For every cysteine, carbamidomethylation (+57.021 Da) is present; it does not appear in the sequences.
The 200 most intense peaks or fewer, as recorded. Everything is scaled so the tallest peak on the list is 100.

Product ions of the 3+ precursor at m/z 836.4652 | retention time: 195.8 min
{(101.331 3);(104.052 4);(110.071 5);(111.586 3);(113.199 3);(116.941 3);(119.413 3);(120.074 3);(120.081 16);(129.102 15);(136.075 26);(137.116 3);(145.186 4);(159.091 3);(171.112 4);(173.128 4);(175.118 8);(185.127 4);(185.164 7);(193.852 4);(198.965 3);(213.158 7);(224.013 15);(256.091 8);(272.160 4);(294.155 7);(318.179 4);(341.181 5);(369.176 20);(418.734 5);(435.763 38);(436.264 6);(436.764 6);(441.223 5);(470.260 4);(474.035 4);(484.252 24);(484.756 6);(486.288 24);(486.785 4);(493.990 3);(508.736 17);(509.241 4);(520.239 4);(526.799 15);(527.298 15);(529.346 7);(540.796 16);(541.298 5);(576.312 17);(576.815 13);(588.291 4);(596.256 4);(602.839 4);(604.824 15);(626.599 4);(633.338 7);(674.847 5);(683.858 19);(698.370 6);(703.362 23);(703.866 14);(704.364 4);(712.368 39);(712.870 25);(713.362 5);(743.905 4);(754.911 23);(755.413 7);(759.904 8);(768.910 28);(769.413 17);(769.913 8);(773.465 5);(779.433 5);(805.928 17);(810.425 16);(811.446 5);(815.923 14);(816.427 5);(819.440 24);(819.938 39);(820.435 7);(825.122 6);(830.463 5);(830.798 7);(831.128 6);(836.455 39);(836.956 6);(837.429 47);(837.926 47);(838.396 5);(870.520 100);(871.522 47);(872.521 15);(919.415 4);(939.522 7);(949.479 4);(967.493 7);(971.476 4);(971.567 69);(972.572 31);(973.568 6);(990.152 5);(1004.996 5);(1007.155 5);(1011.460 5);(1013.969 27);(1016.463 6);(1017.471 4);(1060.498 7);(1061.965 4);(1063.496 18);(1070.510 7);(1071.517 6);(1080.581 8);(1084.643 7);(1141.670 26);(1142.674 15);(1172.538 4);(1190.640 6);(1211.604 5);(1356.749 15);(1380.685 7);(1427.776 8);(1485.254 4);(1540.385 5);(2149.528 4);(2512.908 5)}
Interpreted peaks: 175.118 (y1), 529.346 (y4), 773.465 (y6), 870.520 (y7), 435.763 (y7++), 971.567 (y8), 486.288 (y8++), 1084.643 (y9), 1141.670 (y10), 1356.749 (y13), 1427.776 (y14), 779.433 (b7), 418.734 (b8++), 967.493 (b9), 484.252 (b9++), 1080.581 (b10), 540.796 (b10++), 576.312 (b11++), 604.824 (b12++), 633.338 (b13++), 683.858 (b14++), 712.368 (b15++), 768.910 (b16++), 819.440 (b17++), 949.479 (b9-H2O), 1190.640 (b12-H2O), 674.847 (b14-H2O++), 703.362 (b15-H2O++), 759.904 (b16-H2O++), 810.425 (b17-H2O++), 830.463 (p-H2O+++), 171.112 (int LG), 185.127 (int LA), 272.160 (int TGI), 104.052 (imm. M), 110.071 (imm. H), 436.264 (y7++ isotope), 436.764 (y7++ 2nd isotope), 484.756 (b9++ isotope), 486.785 (y8++ isotope), 541.298 (b10++ isotope), 576.815 (b11++ isotope), 703.866 (b15-H2O++ isotope), 704.364 (b15-H2O++ 2nd isotope), 712.870 (b15++ isotope), 769.413 (b16++ isotope), 769.913 (b16++ 2nd isotope), 819.938 (b17++ isotope), 820.435 (b17++ 2nd isotope), 830.798 (p-H2O+++ isotope), 831.128 (p-H2O+++ 2nd isotope), 871.522 (y7 isotope), 872.521 (y7 2nd isotope), 972.572 (y8 isotope), 973.568 (y8 2nd isotope), 1142.674 (y10 isotope)
Assignment: KTLADHLGMIAGGTGITPMLQLIR
Confidence: very strong
Also possible: nothing close
Molecular formula: C110H191N31O31S2
Theoretical neutral mass: 2506.3764 Da
Precursor mass error: -1.0 ppm
Share of listed intensity explained: 58%
Backbone bonds with an ion: 14 of 23
Protein match: NADH-cytochrome b5 reductase 2 (CYB5R2, Q6BCY4)
Taxon: Homo sapiens
Neutral mass: 2506.374 Da
Residues whose order the peaks leave open: K1-L7, M19-L20, Q21-I23

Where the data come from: Species sampled: Homo sapiens. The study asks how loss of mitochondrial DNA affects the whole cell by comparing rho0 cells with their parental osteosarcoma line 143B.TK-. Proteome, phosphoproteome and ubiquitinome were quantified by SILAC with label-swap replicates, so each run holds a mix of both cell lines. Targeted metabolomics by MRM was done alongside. The peptides come from proteins digested with trypsin. Spectra were acquired by HCD fragmentation.